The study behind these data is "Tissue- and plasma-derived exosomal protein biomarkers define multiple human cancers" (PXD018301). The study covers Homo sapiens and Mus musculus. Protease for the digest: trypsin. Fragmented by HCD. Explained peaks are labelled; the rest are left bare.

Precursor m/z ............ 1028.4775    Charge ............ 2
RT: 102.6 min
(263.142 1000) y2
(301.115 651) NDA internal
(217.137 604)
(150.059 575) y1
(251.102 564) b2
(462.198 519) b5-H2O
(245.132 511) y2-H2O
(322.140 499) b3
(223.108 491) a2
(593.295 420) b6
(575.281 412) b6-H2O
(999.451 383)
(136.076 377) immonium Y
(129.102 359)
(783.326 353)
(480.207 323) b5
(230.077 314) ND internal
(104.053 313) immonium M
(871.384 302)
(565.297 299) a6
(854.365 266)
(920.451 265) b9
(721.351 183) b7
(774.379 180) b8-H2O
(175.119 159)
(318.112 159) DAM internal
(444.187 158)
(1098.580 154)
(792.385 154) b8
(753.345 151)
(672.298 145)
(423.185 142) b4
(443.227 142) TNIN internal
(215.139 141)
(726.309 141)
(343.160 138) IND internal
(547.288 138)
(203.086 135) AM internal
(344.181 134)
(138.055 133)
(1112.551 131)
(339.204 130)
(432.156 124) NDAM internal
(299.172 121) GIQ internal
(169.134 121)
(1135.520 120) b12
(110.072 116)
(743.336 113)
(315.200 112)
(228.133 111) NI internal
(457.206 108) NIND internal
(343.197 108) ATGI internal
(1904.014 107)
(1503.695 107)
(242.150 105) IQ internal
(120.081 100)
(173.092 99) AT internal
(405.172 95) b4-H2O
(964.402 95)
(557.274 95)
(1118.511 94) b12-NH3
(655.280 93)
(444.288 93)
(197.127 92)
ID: SYATGIQAQGGTNINDAMLM
Assignment confidence: confident, 99%
Monoisotopic mass: 2054.9401 Da
Intensity explained: 65%
Source protein: Inter-alpha-trypsin inhibitor heavy chain H4 (ITIH4, Q3T052)
Precursor neutral mass: 2054.940 Da